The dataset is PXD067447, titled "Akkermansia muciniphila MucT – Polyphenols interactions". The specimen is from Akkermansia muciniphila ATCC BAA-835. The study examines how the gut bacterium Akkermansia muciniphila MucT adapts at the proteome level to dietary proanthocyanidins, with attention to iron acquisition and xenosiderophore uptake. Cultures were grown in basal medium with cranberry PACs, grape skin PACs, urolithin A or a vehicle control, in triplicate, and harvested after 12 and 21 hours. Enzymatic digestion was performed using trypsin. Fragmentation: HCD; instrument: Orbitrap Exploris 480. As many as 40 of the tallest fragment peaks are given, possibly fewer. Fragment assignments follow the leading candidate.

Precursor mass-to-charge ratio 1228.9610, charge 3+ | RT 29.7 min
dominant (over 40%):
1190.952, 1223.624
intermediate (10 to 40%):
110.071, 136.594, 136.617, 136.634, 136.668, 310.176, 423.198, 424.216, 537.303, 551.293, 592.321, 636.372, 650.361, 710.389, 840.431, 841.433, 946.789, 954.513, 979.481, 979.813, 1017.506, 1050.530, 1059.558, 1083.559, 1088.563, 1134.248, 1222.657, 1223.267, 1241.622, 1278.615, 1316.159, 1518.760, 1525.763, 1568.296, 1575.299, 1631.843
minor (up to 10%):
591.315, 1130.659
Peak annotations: 110.071 [H immonium], 310.176 [y2], 423.198 [b4], 424.216 [y3], 537.303 [y4], 551.293 [b5], 636.372 [y5], 650.361 [b6], 1130.659 [y10], 1223.624 [b11-H2O], 1241.622 [b11], 1631.843 [y29 2+]
Top candidate: DGIHKVNYKADGVTYDREAFSSTPANVLVLNYK, probability 0.90
Mods: none; Chemical formula: C165H254N44O52; Precursor error: +0.8 ppm; Matched intensity: 35%; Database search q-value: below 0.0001; Protein: Glycosyl hydrolase (Amuc_1120, B2UR61); Residues: 152-184; Protein's organism: Akkermansia muciniphila; Measured neutral mass: 3683.861 Da; Stretches of unproven order: D1-H4, N7-D11, G12-T23, P24-L28, Y32-K33